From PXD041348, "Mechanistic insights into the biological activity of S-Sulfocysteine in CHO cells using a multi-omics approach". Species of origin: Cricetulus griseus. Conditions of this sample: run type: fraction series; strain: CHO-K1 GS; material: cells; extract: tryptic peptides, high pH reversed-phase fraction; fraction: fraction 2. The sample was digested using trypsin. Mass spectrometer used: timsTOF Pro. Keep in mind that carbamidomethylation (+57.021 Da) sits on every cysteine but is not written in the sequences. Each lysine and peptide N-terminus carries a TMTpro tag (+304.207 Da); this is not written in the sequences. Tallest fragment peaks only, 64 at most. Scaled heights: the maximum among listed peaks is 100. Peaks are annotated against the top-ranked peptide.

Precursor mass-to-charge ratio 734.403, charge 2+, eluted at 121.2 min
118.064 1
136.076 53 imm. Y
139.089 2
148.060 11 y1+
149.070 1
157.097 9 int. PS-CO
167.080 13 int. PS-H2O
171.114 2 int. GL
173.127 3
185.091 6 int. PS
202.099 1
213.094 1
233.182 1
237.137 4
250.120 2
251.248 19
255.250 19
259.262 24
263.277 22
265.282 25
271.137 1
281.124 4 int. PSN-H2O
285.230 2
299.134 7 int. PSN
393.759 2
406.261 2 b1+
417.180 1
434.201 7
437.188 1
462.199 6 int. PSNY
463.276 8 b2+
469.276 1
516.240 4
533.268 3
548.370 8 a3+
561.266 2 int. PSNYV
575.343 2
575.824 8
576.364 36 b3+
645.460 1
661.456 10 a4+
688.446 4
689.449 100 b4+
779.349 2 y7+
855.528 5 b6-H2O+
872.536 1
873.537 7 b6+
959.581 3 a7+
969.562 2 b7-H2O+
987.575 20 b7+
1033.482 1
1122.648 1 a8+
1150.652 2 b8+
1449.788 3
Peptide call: TGLIPSNYVAE 99%
Monoisotopic mass: 1466.7941 Da; Cleavages seen: 8 of 10; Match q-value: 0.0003; Measured neutral mass: 1466.791 Da; Peptide ends: one end was not made by the enzyme